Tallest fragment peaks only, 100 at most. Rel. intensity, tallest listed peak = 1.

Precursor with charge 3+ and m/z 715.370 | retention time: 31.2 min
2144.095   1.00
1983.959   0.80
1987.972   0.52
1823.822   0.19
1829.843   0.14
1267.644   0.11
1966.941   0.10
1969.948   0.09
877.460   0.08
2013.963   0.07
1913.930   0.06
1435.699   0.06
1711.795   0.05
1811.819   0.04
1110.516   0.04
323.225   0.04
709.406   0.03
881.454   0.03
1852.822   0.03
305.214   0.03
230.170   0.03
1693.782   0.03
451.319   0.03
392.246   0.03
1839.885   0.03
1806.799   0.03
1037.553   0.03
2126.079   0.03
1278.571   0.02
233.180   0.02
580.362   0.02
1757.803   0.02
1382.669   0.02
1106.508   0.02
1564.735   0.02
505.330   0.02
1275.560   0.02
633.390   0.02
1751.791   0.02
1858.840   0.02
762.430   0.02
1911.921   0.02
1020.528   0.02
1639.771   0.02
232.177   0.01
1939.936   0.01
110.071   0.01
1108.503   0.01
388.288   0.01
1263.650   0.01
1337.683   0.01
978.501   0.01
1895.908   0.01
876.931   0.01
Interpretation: (+304.21)-SIQEDTERGDEEK(+304.21) [fairly high]
Modified residues: a TMTpro tag on the N-terminus and a TMTpro tag on K13
Calculated mass: 2143.0890 Da
Precursor neutral mass: 2143.088 Da
Matched peaks:
intact tag 305.21
b1 392.25
y1 451.32
b2 505.33
y2 580.36
b3 633.39
y3 709.41
b4 762.43
y12++ 876.93
b5 877.46
y5 881.45
b6 978.50
y6-NH3 1020.53
y6 1037.55
b8 1263.65
y8 1267.64
y9 1382.67
b10 1435.70
b11 1564.74
y11 1639.77
b12 1693.78
prec 2144.10

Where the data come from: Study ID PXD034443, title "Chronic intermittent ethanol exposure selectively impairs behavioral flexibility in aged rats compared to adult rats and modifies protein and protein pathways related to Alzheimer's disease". Source species: Rattus norvegicus. Recorded for this sample: material: hippocampus; time: aged (70 weeks old at start); tmt mix: ethanol gavage and water gavage rats; fraction: 8. Digestion of the proteins employed trypsin. Data were collected on Q Exactive HF.